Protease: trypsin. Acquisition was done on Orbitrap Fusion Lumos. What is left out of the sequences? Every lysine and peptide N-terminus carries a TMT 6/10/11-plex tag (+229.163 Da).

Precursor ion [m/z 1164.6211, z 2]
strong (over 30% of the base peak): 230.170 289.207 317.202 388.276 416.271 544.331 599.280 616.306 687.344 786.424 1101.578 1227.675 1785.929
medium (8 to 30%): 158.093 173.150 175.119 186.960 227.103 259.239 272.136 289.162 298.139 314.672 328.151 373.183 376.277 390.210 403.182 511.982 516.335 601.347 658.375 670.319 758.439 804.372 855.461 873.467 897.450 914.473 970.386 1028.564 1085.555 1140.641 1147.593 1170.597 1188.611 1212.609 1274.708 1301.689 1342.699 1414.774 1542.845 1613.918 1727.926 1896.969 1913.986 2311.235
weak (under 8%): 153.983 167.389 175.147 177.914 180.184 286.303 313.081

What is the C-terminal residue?
Arginine, written R.

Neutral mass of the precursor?
A neutral mass of 2327.228 Da follows from (m/z − 1.00728) × 2.

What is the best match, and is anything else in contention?
SVQGGQSLDSLIQVAPETNR
Estimated confidence: 0.99

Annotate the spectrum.
* 1227.675 = y11+
* 230.170 = whole tag
* 317.202 = b1+
* 616.306 = y5+
* 687.344 = y6+
* 544.331 = b3+
* 1101.578 = b9+
* 416.271 = b2+
* 786.424 = b6+
* 388.276 = a2+
* 289.207 = a1+
* 599.280 = y5-NH3+
* 1542.845 = b13+
* 914.473 = y8+
* 390.210 = y3+
* 873.467 = b7+
* 658.375 = b5+
* 1188.611 = b10+
* 1414.774 = b12+
* 175.119 = y1+
* 758.439 = a6+
* 1170.597 = b10-H2O+
* 897.450 = y8-NH3+
* 1301.689 = b11+
* 1342.699 = y12+
* 601.347 = b4+
* 289.162 = y2+
* 855.461 = b7-H2O+
* 516.335 = a3+
* 298.139 = internal APE
* 1140.641 = y10+
* 670.319 = y6-NH3+
* 227.103 = internal PE
* 272.136 = y2-NH3+
* 373.183 = y3-NH3+
* 328.151 = internal PET
* 158.093 = y1-NH3+
* 403.182 = internal SLDS

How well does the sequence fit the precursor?
Against the calculated m/z of 1164.6215, the error is -0.3 ppm.